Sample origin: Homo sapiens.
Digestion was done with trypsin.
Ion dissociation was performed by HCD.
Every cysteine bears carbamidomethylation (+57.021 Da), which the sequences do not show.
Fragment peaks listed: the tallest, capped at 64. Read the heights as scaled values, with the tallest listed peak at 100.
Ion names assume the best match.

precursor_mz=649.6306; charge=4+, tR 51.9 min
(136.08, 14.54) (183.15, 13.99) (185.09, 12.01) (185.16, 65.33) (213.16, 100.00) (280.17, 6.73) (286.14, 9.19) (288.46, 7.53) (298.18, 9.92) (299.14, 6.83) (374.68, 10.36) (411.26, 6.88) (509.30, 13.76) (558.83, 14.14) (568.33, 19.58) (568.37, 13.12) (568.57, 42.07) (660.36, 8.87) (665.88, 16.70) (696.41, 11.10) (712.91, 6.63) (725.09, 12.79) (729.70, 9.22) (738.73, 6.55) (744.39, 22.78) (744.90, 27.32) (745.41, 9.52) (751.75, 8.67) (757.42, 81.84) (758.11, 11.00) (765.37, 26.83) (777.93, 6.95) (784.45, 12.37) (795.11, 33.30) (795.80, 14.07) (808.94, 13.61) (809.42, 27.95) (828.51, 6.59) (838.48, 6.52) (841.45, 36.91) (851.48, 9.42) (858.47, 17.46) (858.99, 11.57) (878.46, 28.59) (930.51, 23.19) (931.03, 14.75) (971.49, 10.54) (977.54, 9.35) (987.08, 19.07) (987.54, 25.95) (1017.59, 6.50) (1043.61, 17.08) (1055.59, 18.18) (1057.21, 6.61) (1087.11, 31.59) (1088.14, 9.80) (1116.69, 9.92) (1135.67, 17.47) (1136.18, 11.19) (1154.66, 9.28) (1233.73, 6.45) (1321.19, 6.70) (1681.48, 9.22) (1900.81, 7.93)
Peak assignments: 841.45 is y8, 930.51 is y17++, 1087.11 is y20++ +SLI, 757.42 is y21+++ +P, 795.11 is y22+++ +L, 213.16 is b2 +LV, 298.18 is y3-NH3, 185.16 is a2, 411.26 is internal LPSL, 136.08 is immonium Y
Peptide matches: {"LVLPSLISSRIYVVDVGSEPRAPK": 0.60}
Neutral mass: 2594.493 Da